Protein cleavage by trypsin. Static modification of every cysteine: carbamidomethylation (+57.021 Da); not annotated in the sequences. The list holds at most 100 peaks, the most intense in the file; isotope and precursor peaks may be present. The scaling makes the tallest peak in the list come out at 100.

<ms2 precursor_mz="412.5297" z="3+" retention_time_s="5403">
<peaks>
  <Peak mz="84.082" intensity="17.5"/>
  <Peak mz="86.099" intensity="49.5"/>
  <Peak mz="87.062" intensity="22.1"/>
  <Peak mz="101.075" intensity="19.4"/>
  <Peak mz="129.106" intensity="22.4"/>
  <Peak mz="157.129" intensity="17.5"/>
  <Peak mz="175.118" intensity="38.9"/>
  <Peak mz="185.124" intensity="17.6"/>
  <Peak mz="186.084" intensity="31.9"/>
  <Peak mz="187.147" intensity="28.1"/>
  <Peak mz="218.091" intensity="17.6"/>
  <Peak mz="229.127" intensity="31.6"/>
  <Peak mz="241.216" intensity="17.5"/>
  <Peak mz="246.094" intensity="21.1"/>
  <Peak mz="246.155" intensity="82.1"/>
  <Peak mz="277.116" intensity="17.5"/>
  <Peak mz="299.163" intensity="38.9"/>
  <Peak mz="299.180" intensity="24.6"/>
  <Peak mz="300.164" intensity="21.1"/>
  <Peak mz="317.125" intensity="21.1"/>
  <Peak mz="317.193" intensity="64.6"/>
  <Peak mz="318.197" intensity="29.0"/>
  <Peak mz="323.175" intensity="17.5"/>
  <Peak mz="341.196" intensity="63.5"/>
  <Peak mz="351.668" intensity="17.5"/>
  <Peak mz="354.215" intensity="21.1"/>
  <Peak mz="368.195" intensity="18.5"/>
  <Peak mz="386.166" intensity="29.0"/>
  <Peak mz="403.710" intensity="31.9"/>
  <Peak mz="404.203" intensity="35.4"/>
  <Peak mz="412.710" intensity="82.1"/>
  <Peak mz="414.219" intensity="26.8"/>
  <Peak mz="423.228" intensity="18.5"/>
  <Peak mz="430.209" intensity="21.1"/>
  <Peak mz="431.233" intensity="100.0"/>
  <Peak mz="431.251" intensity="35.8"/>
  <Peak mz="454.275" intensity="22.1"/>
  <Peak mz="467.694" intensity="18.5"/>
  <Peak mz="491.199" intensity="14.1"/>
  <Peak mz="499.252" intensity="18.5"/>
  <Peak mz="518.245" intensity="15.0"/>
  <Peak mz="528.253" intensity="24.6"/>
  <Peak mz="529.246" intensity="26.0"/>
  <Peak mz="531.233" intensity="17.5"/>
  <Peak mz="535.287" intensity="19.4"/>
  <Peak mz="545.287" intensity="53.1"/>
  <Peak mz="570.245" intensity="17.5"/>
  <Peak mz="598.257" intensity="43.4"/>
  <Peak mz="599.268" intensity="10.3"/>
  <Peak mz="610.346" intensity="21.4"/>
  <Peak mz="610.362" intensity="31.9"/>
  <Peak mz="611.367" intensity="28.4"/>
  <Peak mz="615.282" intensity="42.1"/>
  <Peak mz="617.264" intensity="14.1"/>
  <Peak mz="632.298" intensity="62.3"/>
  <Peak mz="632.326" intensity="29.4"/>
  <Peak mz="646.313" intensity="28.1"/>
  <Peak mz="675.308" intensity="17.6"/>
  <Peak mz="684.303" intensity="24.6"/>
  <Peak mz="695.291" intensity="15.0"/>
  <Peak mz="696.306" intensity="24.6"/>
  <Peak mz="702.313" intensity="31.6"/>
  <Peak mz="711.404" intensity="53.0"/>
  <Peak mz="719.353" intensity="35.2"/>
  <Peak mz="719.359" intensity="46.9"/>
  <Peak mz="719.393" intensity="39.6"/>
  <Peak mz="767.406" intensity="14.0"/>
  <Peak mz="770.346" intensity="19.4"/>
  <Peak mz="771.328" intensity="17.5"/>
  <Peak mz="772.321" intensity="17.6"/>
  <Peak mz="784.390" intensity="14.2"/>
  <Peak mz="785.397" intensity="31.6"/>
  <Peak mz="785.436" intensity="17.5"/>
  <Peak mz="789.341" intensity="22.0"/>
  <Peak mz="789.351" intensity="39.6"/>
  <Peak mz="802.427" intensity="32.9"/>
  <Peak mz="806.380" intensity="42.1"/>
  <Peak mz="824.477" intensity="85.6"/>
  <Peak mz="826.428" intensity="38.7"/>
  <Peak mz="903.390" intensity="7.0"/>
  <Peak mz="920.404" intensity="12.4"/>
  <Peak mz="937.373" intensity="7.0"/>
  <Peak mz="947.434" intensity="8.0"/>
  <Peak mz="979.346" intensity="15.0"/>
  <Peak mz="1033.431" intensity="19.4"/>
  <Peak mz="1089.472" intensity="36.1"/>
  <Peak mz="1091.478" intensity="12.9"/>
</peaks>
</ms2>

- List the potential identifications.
  1. LANMSSSNNAAR [firm]

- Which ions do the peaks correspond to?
  431.233: y4
246.155: y2
317.193: y3
632.298: y6
545.287: y5
86.099: imm. L/I
615.282: y6-NH3
806.380: y8
789.351: y8-NH3
175.118: y1
719.353: y7
229.127: y2-NH3
702.313: y7-NH3
318.197: y3 13C
299.180: y3-H2O
528.253: y5-NH3
317.125: internal ANM
430.209: b4
1033.431: y10-H2O
351.668: y7-NH3++
920.404: y9-NH3

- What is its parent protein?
  Cag pathogenicity island protein virB11 (virB11, A0A2Z5W9D4, Helicobacter pylori), residues 284 to 295 (shared; other genes: 2).

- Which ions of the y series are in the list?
  y1, y2, y3, y4, y5, y6, y7 and y8.

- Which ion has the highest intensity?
  The signal at m/z 431.233 is annotated y4: the last 4 residues (NAAR), charge 1+.

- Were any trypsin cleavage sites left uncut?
  None.